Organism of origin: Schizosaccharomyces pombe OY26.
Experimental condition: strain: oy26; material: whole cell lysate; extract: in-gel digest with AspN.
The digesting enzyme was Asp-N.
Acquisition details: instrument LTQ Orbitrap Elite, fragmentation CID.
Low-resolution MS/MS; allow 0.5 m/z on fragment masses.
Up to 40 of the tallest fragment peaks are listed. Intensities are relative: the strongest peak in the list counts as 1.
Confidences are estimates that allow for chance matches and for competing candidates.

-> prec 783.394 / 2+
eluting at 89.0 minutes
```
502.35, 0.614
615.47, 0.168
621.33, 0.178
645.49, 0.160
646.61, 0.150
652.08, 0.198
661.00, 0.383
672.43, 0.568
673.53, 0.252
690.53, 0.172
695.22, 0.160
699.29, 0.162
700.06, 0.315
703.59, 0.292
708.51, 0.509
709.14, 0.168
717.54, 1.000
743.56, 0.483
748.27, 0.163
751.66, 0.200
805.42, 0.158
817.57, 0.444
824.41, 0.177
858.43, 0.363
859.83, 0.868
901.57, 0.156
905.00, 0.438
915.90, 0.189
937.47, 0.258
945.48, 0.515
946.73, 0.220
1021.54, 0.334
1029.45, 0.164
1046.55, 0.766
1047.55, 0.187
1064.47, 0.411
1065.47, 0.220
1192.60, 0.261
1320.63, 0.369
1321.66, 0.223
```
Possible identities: {"GFSDLTSDAGLKQLN": "firm, 99%"}
Modified residues: none | Molecular formula: C67H108N18O25 | Matched intensity: 56% | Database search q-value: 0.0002 | Protein match: Elongation factor 1-beta (tef5, O74173) | Precursor neutral mass: 1564.773 Da | Order not fixed by the main ion series: G1-L5
Fragment annotation:
mz,ion
502.35,y4+
615.47,y5+
621.33,b6+
661.00,b13++
672.43,y6+
673.53,y6+ iso1
717.54,b14++
743.56,y7+
805.42,b8-H2O+
858.43,y8+
945.48,y9+
1029.45,y10-NH3+
1046.55,y10+
1047.55,y10+ iso1
1064.47,b11+
1065.47,b11+ iso1
1192.60,b12+
1320.63,b13+
1321.66,b13+ iso1